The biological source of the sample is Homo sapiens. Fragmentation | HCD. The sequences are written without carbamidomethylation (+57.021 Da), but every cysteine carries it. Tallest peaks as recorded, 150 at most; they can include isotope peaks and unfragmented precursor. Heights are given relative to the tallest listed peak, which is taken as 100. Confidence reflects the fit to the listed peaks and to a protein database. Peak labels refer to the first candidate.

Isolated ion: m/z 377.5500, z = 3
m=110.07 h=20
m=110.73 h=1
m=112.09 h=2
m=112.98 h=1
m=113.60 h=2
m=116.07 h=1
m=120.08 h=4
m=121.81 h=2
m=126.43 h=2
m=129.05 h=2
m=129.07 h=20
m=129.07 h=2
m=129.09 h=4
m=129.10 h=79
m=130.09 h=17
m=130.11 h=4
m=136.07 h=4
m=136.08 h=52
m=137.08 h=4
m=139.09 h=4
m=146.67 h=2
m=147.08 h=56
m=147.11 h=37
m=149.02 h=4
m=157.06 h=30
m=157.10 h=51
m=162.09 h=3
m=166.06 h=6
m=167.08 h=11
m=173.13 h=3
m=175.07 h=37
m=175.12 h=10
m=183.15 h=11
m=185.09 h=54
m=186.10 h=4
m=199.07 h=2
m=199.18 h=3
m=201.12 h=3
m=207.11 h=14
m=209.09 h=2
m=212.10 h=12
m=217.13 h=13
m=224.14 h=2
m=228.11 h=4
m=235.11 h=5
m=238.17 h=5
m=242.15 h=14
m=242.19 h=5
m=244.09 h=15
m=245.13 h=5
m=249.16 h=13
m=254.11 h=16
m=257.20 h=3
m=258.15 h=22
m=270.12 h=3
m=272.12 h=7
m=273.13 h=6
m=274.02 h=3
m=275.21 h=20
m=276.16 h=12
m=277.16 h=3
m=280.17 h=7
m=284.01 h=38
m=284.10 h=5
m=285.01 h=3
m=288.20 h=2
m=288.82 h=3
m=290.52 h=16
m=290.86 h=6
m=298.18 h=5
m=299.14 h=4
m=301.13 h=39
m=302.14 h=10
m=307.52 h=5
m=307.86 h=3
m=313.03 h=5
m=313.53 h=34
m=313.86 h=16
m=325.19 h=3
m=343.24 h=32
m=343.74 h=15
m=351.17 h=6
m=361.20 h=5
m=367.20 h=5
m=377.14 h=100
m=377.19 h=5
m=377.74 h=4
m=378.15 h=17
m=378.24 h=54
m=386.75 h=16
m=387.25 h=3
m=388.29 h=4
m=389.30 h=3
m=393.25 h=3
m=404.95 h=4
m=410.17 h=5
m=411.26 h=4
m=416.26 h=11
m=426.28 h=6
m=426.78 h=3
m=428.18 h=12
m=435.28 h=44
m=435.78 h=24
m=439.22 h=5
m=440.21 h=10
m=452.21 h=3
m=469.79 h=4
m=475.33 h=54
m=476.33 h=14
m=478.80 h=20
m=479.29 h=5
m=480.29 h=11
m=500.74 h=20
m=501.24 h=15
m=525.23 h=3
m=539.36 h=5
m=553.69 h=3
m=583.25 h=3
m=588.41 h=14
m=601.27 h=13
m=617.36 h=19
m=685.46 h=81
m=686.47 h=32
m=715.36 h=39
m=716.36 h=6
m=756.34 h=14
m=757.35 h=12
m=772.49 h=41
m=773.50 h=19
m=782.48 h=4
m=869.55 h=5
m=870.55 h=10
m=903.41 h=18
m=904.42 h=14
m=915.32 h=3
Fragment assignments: y1 (147.11), y2 (275.21), y3 (388.29), y4 (475.33), y4²⁺ (238.17), y5 (588.41), y6 (685.46), y6²⁺ (343.24), y7 (772.49), y7²⁺ (386.75), y8 (869.55), y8²⁺ (435.28), y8³⁺ (290.52), y9²⁺ (478.80), b2 (175.07), y1-H2O (129.10), y1-NH3 (130.09), y2-H2O (257.20), y8-H2O²⁺ (426.28), y9-H2O²⁺ (469.79), b2-H2O (157.06), b3-H2O (244.09), b5-H2O (428.18), b6-H2O (525.23), a2 (147.08), internal SSP-H2O (254.11), internal SSP (272.12), internal SPL-H2O (280.17), internal SPL (298.18), internal PLSI (411.26), internal PLSIK (539.36), y1-H2O iso1 (130.11), y8³⁺ iso1 (290.86), y6²⁺ iso1 (343.74), y7²⁺ iso1 (387.25), y8-H2O²⁺ iso1 (426.78), y8²⁺ iso1 (435.78), y4 iso1 (476.33), y9²⁺ iso1 (479.29), y6 iso1 (686.47), y7 iso1 (773.50)
ID: SSSPSPLSIKK
Estimated probability: 90%
Monoisotopic mass: 1129.6343 Da
Explained intensity: 44%
Bonds covered: 9 of 10
Protein: Calcium-binding and coiled-coil domain-containing protein 2 (CALCOCO2, Q13137)
Protein positions: 386-396
Protein's organism: Homo sapiens
Precursor neutral mass: 1129.628 Da
Order not shown by the fragments: none